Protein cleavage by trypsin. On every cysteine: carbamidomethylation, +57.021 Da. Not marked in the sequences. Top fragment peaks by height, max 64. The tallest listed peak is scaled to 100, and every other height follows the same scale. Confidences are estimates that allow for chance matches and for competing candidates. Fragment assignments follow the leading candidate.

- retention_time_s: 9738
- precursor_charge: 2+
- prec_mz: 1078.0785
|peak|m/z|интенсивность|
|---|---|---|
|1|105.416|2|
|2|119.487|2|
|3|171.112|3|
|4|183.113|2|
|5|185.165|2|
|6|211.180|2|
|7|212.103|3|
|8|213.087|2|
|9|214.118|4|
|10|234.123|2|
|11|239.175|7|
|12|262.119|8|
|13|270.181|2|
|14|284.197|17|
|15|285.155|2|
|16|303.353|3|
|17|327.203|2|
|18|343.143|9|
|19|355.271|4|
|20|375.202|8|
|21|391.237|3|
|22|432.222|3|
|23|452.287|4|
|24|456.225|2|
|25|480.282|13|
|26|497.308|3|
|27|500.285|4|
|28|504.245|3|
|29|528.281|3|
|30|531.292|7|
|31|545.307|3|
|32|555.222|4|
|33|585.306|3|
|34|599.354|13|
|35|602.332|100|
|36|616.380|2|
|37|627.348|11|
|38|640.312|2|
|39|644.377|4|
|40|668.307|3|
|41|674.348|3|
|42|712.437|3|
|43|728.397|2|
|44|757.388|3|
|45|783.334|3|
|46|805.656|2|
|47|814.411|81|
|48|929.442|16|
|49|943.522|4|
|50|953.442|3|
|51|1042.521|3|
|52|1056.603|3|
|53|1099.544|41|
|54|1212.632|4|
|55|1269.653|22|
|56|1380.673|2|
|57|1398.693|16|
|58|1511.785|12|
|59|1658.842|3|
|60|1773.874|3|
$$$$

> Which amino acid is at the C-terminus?
It is lysine (K).

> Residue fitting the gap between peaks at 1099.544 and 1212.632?
A gap of 113.088 fits leucine or isoleucine (L/I), residue mass 113.084.

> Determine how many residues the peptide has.
It contains 20 residues.

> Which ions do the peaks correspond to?
171.112: b2+; 212.103: int PN; 213.087: int DP; 214.118: int VN; 234.123: int NF-CO; 262.119: int NF; 270.181: int GLV; 284.197: b3+; 327.203: int LVN; 343.143: int PNM; 375.202: int NFL; 391.237: y3+; 456.225: int PNMI; 480.282: b5-NH3+; 497.308: b5+; 504.245: int NFLE; 555.222: int PDPNM; 585.306: y5-NH3+; 602.332: y5+; 616.380: a6+; 627.348: b6-NH3+; 644.377: b6+; 668.307: int PDPNMI; 814.411: y7+; 929.442: y8+; 943.522: b9+; 1042.521: y9+; 1056.603: b10+; 1099.544: y10+; 1212.632: y11+; 1269.653: y12+; 1380.673: y13-H2O+; 1398.693: y13+; 1511.785: y14+; 1658.842: y15+

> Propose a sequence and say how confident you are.
IGLVNFLEGIGIDPDPNMIK
Conf.: very high

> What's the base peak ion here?
You are looking at y5+ at m/z 602.332, which corresponds to the last 5 residues (PNMIK), charge 1+.